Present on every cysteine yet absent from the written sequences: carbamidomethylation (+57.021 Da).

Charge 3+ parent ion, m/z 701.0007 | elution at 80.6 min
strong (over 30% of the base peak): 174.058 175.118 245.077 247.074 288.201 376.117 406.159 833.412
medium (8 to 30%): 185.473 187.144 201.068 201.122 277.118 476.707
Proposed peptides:
1) MDEVIFEEFKGTGNSELR [0.90]
Chemical formula: C91H141N23O32S
Calculated mass: 2099.9834 Da
Bond coverage: 5 of 17
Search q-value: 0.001
Measured neutral mass: 2099.980 Da
Residues the ladder does not order: M1-D2, V4-K10, G11-E16
Marked peaks: 175.118 y1 | 245.077 int DE | 247.074 b2 | 277.118 int FE | 288.201 y2 | 376.117 b3 | 406.159 int FEE | 833.412 y8

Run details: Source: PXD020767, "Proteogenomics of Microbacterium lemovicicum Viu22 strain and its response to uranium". This sample is of Microbacterium sp. LEw-1055 origin. Experimental condition: strain: Viu22. The digestion used trypsin. MS used: Q Exactive HF.